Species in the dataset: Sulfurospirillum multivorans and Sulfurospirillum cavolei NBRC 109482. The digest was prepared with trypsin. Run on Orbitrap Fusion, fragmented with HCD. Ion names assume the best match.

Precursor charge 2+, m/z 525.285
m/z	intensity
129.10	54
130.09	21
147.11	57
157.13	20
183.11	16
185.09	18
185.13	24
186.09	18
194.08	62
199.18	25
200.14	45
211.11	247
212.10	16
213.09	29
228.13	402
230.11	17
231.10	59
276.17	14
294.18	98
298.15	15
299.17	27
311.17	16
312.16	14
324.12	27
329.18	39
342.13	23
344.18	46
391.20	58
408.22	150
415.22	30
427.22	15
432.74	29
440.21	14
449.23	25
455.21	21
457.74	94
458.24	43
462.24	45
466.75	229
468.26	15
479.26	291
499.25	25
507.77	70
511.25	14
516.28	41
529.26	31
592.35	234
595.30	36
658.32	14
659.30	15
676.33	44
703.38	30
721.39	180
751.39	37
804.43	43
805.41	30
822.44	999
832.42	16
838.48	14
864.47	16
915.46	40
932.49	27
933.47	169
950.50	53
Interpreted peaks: 147.11 is y_1 +K, 294.18 is y_2 +F, 408.22 is y_3 +N, 479.26 is y_4 +A, 592.35 is y_5 +I, 721.39 is y_6 +E, 822.44 is y_7 +T, 950.50 is y_8 +Q, 228.13 is b_2 +VQ, 329.18 is b_3 +T, 129.10 is y_1-H2O, 130.09 is y_1-NH3, 276.17 is y_2-H2O, 391.20 is y_3-NH3, 462.24 is y_4-NH3, 703.38 is y_6-H2O, 804.43 is y_7-H2O, 805.41 is y_7-NH3, 932.49 is y_8-H2O, 933.47 is y_8-NH3, 466.75 is y_8-H2O 2+, 211.11 is b_2-NH3, 311.17 is b_3-H2O, 312.16 is b_3-NH3, 440.21 is b_4-H2O, 200.14 is a_2, 516.28 is precursor-H2O 2+, 157.13 is internal-IA-CO, 185.13 is internal-IA, 186.09 is internal-AN, 212.10 is internal-QT-H2O, 213.09 is internal-TE-H2O, 230.11 is internal-QT, 231.10 is internal-TE, 299.17 is internal-IAN, 344.18 is internal-TEI, 415.22 is internal-TEIA
Possible peptides:
1. VQTEIANFK, 0.99
Molecular formula: C47H76N12O15
Monoisotopic mass: 1048.5553 Da
Intensity explained: 83%
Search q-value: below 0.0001
From protein: ABC-type tungstate transport system, periplasmic binding protein (SMUL_2865, A0AA86AQK6)
Organism: Sulfurospirillum multivorans
Measured neutral mass: 1048.555 Da